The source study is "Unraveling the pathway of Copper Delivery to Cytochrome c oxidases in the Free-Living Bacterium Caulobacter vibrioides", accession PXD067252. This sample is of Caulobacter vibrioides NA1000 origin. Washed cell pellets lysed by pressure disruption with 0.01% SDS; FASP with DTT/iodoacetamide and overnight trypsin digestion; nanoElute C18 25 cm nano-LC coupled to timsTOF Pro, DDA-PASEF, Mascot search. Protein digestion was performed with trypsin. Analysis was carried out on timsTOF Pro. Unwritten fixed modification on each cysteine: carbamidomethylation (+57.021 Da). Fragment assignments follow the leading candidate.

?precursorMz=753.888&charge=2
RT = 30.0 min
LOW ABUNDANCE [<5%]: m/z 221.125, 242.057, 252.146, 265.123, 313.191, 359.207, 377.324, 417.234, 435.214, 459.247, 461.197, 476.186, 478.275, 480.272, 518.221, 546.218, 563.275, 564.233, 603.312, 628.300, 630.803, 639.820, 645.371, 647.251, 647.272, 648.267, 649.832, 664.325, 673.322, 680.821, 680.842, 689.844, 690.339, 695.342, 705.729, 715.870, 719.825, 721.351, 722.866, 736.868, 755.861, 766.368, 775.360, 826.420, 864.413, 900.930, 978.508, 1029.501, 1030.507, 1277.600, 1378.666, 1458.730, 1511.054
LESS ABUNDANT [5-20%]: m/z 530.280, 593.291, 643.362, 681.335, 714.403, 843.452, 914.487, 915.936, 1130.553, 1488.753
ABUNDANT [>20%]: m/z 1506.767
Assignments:
m/z 459.247: y3
m/z 530.280: y4
m/z 643.362: y5
m/z 714.403: y6
m/z 843.452: y7
m/z 914.487: y8
m/z 1029.501: y9
m/z 1130.553: y10
m/z 1378.666: y12
m/z 689.844: y12 2+
m/z 478.275: b4
m/z 593.291: b5
m/z 664.325: b6
m/z 864.413: b8
m/z 826.420: y7-NH3
m/z 630.803: y11-NH3 2+
m/z 680.842: y12-H2O 2+
m/z 681.335: y12-NH3 2+
m/z 359.207: b3-H2O
m/z 775.360: b7-H2O
m/z 1030.507: b10-H2O
m/z 1506.767: parent
Proposed peptides:
  KTFTDAEALAFHR	near certain, 99%
Explained intensity: 70%
Bond coverage: 9 of 12
Protein: NADP-dependent malic enzyme (CCNA_03663, A0A0H3CFK2)
Precursor neutral mass: 1505.761 Da
Stretches of unproven order: T2-F3, F11-R13